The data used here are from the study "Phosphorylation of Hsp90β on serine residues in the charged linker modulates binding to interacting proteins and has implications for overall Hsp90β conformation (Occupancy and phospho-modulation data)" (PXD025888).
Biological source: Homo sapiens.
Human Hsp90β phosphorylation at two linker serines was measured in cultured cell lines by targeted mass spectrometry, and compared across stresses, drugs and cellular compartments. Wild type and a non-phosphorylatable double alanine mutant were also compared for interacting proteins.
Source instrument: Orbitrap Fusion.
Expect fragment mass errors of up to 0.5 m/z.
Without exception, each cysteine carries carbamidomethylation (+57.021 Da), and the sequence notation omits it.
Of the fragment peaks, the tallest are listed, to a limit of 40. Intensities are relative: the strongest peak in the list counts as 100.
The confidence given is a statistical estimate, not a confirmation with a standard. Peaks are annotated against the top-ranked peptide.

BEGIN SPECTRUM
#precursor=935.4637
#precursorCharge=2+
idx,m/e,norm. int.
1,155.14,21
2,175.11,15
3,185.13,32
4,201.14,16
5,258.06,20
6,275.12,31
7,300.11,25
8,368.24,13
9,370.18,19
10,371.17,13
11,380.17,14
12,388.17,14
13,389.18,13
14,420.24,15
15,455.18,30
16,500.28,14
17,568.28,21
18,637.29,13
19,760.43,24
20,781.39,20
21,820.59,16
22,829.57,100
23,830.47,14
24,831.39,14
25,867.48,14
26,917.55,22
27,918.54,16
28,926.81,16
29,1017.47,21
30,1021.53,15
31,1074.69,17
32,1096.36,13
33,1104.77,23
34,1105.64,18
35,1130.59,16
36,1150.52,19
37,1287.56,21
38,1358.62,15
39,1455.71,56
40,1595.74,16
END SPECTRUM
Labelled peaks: nothing assigned
Sequence: unassigned
Precursor neutral mass: 1868.913 Da